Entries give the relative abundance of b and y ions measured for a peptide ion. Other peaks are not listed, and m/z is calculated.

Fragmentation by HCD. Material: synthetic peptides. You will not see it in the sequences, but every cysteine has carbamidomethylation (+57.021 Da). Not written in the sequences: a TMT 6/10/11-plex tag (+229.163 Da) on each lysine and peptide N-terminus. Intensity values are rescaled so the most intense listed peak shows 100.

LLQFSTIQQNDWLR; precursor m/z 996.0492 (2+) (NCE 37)
175.119	45	y1+
288.203	7	y2+
343.254	98	b1+
456.338	61	b2+
474.282	100	y3+
584.397	58	b3+
589.309	8	y4+
703.352	6	y5+
704.354	2	y11++
731.465	21	b4+
818.497	19	b5+
831.411	8	y6+
919.545	27	b6+
959.469	13	y7+
1032.629	17	b7+
1072.553	11	y8+
1160.688	12	b8+
1173.601	11	y9+
1260.633	26	y10+
1288.746	4	b9+
1402.789	1	b10+
1407.702	29	y11+
1517.816	13	b11+
1535.760	24	y12+
1648.844	29	y13+

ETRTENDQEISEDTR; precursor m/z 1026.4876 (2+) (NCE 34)
175.119	11	y1+
276.167	100	y2+
359.213	5	b1+
391.194	5	y3+
460.260	1	b2+
538.265	5	b7++
602.294	1	b8++
607.268	3	y5+
616.362	3	b3+
666.815	6	b9++
720.352	7	y6+
723.357	3	b10++
766.873	2	b11++
831.394	2	b12++
846.452	5	b5+
847.385	18	y14++
849.395	2	y7+
888.908	8	b13++
939.432	3	b14++
977.453	24	y8+
1075.522	33	b7+
1092.480	2	y9+
1203.580	1	b8+
1206.523	4	y10+
1332.623	6	b9+
1335.566	2	y11+
1436.614	4	y12+
1445.707	2	b10+
1661.782	3	b12+
1776.808	25	b13+
1877.856	2	b14+

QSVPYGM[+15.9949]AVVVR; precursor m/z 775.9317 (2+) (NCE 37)
175.119	48	y1+
274.187	6	y2+
358.229	54	b1+
373.256	5	y3+
445.261	90	b2+
472.324	5	y4+
543.361	12	y5+
544.329	100	b3+
641.382	4	b4+
747.418	1	y7+
804.445	11	b5+
861.467	18	b6+
1007.534	12	y9+
1008.502	6	b7+
1079.539	5	b8+
1106.603	1	y10+
1178.608	4	b9+
1193.635	2	y11+

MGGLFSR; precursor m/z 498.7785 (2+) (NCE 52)
175.119	80	y1+
262.151	15	y2+
361.211	22	b1+
409.219	5	y3+
418.232	32	b2+
475.254	100	b3+
522.303	2	y4+
579.325	1	y5+
588.338	16	b4+
636.346	5	y6+

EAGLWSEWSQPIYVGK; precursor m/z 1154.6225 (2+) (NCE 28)
359.213	25	b1+
376.276	39	y1+
430.250	19	b2+
433.297	96	y2+
487.271	15	b3+
532.366	35	y3+
600.355	45	b4+
695.429	43	y4+
786.435	36	b5+
808.513	3	y5+
873.467	13	b6+
905.566	100	y6+
975.520	2	y15++
1002.509	33	b7+
1033.624	13	y7+
1120.656	25	y8+
1188.589	18	b8+
1275.621	10	b9+
1306.736	15	y9+
1403.679	23	b10+
1435.778	5	y10+
1522.810	8	y11+
1613.816	5	b12+
1875.948	2	b14+

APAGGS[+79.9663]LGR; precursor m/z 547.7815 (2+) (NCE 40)
175.119	50	y1+
232.140	12	y2+
301.207	100	b1+
345.224	19	y3+
398.260	3	b2+
469.297	13	b3+
526.319	16	b4+
583.340	8	b5+

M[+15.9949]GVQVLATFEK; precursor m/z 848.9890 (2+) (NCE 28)
376.276	100	y1+
377.206	38	b1+
434.227	13	b2+
505.318	27	y2+
533.295	60	b3+
652.387	50	y3+
661.354	39	b4+
753.434	53	y4+
760.422	46	b5+
824.472	97	y5+
873.507	38	b6+
937.556	77	y6+
944.544	15	b7+
1036.624	27	y7+
1045.591	14	b8+
1164.683	44	y8+
1320.772	41	y10+

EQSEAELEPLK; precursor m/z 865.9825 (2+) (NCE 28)
359.213	27	b1+
376.276	47	y1+
487.271	17	b2+
489.360	3	y2+
574.303	9	b3+
586.413	100	y3+
703.346	18	b4+
715.455	14	y4+
774.383	9	b5+
828.539	10	y5+
903.426	17	b6+
957.582	4	y6+
1016.510	10	b7+
1028.619	5	y7+
1145.552	21	b8+
1157.661	1	y8+
1244.694	2	y9+
1355.689	1	b10+

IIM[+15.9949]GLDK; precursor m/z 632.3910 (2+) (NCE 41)
343.254	100	b1+
376.276	87	y1+
456.338	43	b2+
491.303	20	y2+
603.374	2	b3+
604.387	9	y3+
660.395	4	b4+
661.408	32	y4+
808.444	1	y5+
888.506	3	b6+
921.528	2	y6+

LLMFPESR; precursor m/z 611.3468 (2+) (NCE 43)
175.119	44	y1+
262.151	100	y2+
343.254	57	b1+
391.194	2	y3+
456.338	53	b2+
488.246	13	y4+
587.379	43	b3+
635.315	5	y5+
734.447	16	b4+
766.355	5	y6+
879.439	8	y7+
960.543	2	b6+

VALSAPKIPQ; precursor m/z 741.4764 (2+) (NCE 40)
147.076	12	y1+
244.129	44	y2+
329.239	64	b1+
357.213	4	y3+
400.276	63	b2+
513.360	37	b3+
563.373	100	b7++
600.392	41	b4+
619.915	27	b8++
671.429	34	b5+
714.471	1	y4+
768.482	2	b6+
811.524	23	y5+
969.593	9	y7+
1082.677	5	y8+
1125.740	3	b7+
1153.714	3	y9+

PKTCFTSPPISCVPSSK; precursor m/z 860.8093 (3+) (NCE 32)
324.200	8	y4++
376.276	6	y1+
463.308	5	y2+
473.283	3	b4++
546.817	6	b5++
550.340	5	y3+
597.341	15	b6++
602.334	3	y9++
640.857	53	b7++
647.393	100	y4+
650.860	65	y10++
689.384	5	b8++
746.461	10	y5+
794.452	19	b10++
837.968	10	b11++
906.492	5	y6+
917.983	12	b12++
967.518	10	b13++
993.524	15	y7+
1092.628	2	b5+
1106.608	2	y8+
1193.675	5	b6+
1203.661	8	y9+
1280.707	16	b7+
1300.713	5	y10+
1387.745	2	y11+